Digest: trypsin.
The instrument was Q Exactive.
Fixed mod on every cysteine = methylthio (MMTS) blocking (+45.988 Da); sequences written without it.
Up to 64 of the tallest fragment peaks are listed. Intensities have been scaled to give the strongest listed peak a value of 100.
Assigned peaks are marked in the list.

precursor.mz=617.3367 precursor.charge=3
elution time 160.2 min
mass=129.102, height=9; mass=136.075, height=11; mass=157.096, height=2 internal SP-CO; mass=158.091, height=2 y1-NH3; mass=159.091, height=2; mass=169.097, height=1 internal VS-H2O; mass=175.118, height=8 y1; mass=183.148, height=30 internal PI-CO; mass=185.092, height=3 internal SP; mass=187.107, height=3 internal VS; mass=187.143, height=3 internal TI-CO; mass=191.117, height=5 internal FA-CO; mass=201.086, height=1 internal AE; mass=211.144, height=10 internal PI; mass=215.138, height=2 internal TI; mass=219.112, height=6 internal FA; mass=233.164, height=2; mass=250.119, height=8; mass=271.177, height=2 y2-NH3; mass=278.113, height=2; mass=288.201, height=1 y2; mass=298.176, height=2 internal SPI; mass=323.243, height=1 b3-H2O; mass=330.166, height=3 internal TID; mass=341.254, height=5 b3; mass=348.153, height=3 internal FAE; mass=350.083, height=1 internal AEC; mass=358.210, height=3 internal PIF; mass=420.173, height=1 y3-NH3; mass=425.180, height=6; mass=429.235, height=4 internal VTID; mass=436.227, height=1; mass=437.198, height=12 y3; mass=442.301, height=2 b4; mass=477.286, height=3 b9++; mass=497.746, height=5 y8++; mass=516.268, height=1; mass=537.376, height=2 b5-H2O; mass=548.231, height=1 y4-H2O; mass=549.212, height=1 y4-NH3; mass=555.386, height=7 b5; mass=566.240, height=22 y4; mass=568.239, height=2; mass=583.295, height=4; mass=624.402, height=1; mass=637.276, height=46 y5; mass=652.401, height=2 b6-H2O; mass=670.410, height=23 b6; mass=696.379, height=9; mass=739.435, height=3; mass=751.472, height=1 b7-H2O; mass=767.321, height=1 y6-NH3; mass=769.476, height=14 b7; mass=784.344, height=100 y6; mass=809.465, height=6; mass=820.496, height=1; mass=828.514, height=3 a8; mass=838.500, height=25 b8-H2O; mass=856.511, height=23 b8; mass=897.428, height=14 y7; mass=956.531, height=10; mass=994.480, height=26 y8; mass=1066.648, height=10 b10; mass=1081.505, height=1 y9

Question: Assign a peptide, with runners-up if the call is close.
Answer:
* KLVTIDVSPIFAECIR (high, 99%)

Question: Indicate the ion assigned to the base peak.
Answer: The identity of the m/z 784.344 peak is y6: the last 6 residues (FAECIR), charge 1+.